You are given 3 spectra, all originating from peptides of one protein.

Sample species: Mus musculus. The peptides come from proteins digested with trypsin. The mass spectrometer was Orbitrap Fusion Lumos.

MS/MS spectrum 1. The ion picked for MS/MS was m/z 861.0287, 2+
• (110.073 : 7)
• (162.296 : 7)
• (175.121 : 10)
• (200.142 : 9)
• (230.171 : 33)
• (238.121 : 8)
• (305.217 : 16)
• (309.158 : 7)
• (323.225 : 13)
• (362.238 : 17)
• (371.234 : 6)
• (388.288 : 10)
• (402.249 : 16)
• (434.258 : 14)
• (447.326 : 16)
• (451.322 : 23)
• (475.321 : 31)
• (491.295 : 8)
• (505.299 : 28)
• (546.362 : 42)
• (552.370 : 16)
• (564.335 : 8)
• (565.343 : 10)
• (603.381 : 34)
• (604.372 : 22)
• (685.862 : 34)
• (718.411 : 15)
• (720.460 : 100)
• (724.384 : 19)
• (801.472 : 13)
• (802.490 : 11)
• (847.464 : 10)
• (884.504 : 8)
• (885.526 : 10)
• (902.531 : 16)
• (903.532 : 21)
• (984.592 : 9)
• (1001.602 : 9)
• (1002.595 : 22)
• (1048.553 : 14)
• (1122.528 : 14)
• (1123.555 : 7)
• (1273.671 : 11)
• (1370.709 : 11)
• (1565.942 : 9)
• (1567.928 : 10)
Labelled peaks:
- 305.217: whole tag
- 362.238: b1
- 447.326: a2
- 451.322: y1
- 475.321: b2
- 546.362: b3
- 552.370: y2
- 603.381: b4
- 720.460: y4
- 902.531: b7
- 1001.602: b8
Best candidate: (+304.21)-GLAGPTTVPATK(+304.21) 99%

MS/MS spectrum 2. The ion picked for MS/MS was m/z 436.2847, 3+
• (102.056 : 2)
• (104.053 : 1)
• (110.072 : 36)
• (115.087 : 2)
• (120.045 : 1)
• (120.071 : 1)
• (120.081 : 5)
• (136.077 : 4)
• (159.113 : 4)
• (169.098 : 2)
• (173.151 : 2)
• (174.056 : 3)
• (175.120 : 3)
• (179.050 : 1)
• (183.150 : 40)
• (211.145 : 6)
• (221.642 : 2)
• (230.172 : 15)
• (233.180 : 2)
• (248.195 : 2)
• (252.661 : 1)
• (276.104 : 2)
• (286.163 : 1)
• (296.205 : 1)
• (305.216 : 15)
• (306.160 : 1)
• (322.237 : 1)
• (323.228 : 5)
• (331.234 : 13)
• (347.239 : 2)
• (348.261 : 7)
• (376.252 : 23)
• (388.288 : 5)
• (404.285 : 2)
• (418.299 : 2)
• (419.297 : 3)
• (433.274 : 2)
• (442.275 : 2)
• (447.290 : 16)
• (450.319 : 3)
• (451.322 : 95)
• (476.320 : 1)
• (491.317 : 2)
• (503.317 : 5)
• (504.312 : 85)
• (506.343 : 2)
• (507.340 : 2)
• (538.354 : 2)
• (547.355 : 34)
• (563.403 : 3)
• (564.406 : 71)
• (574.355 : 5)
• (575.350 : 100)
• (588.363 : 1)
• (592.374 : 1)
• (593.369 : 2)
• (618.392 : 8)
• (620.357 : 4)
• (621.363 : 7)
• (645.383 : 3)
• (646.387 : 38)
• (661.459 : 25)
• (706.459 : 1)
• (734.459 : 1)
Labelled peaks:
- 169.098: int(AP)
- 183.150: int(PL-CO)
- 211.145: int(PL)
- 305.216: whole tag
- 331.234: y3²⁺
- 348.261: a1
- 376.252: b1
- 419.297: a2
- 447.290: b2
- 451.322: y1
- 476.320: a3
- 504.312: b3
- 547.355: a4
- 564.406: y2
- 575.350: b4
- 618.392: a5
- 646.387: b5
- 661.459: y3
Best candidate: (+304.21)-AAGAAPLK(+304.21) 99%

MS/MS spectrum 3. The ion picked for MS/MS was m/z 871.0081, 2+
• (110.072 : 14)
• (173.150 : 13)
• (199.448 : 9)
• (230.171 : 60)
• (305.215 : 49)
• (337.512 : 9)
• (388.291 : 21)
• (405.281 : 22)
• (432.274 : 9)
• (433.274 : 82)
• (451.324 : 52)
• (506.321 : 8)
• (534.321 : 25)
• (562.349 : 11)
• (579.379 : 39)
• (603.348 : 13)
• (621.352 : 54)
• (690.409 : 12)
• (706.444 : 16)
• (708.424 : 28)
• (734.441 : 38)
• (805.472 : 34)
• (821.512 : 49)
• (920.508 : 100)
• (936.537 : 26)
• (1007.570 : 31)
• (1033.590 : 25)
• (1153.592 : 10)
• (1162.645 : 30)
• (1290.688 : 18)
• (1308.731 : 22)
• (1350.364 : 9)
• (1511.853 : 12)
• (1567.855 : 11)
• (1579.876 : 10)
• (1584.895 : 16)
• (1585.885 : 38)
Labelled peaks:
- 305.215: whole tag
- 405.281: a1
- 433.274: b1
- 451.324: y1
- 506.321: a2
- 534.321: b2
- 562.349: y2-NH3
- 579.379: y2
- 603.348: b3-H2O
- 621.352: b3
- 690.409: y3-H2O
- 706.444: a4
- 708.424: y3
- 734.441: b4
- 805.472: b5
- 821.512: y4
- 920.508: b6
- 936.537: y5
- 1007.570: y6
- 1033.590: b7
- 1162.645: b8
- 1290.688: b9
- 1308.731: y9
Best candidate: (+304.21)-QTSLADLEQK(+304.21) 99%

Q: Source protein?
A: Protein bassoon (Bsn, O88737).